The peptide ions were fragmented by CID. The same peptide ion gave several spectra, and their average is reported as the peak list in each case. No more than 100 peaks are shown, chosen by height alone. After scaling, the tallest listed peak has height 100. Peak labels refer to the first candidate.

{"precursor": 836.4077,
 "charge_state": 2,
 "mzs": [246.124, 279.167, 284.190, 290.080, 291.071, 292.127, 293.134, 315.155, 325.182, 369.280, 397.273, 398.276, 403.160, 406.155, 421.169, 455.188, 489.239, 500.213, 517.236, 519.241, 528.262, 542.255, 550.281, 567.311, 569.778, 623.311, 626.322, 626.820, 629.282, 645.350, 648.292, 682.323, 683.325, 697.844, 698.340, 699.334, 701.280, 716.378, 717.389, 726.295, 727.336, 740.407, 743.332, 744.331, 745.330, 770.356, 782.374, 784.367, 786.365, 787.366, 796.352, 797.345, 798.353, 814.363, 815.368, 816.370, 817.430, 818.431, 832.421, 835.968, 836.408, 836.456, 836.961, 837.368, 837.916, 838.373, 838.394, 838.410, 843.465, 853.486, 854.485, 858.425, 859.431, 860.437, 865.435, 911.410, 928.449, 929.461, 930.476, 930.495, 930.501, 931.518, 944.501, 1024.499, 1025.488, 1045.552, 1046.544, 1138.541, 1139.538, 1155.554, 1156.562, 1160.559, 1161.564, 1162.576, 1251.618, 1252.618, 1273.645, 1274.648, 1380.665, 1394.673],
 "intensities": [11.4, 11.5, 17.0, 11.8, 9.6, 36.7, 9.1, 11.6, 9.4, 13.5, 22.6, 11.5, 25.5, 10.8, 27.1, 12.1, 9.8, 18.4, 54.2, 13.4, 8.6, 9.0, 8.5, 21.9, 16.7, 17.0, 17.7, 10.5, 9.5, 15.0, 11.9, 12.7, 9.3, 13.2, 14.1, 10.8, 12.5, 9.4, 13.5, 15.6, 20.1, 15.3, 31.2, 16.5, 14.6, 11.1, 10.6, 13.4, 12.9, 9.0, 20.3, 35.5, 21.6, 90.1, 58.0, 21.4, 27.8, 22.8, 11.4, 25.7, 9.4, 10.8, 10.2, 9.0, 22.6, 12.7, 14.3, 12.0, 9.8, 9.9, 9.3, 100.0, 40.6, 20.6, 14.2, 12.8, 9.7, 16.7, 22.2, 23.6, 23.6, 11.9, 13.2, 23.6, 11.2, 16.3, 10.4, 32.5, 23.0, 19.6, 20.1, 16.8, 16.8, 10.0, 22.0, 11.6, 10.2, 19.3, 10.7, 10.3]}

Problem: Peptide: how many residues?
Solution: Its length is 15 residues.

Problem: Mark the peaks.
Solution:
292.127,y2
421.169,y3
648.292,y5
858.425,y7
929.461,y8
1155.554,y10
517.236,b5
743.332,b7
814.363,b8
911.410,b9
1024.499,b10
1138.541,b11
1251.618,b12
1380.665,b13
403.160,y3-H2O
500.213,b5-NH3
726.295,b7-NH3
796.352,b8-H2O
797.345,b8-NH3
489.239,a5
786.365,a8
290.080,internal-EC(+57.02)
325.182,internal-PLN
567.311,internal-PLNIE
727.336,internal-PLNIEC(+57.02)
293.134,y2 iso1
744.331,b7 iso1
745.330,b7 iso2
787.366,a8 iso1
798.353,b8-NH3 iso1
815.368,b8 iso1
816.370,b8 iso2
859.431,y7 iso1
860.437,y7 iso2
1025.488,b10 iso1
1139.538,b11 iso1
1156.562,y10 iso1
1252.618,b12 iso1

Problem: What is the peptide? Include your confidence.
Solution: MLSANPEAPLNIEC(+57.02)L
Confidence: very strong, 99%

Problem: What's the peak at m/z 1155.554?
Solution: At m/z 1155.554: y10, corresponding to the last 10 residues (PEAPLNIECL), charge 1+.

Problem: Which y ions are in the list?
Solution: y2, y3, y5, y7, y8 and y10.

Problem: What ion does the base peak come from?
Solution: m/z 858.425: y7, the last 7 residues (PLNIECL), charge 1+.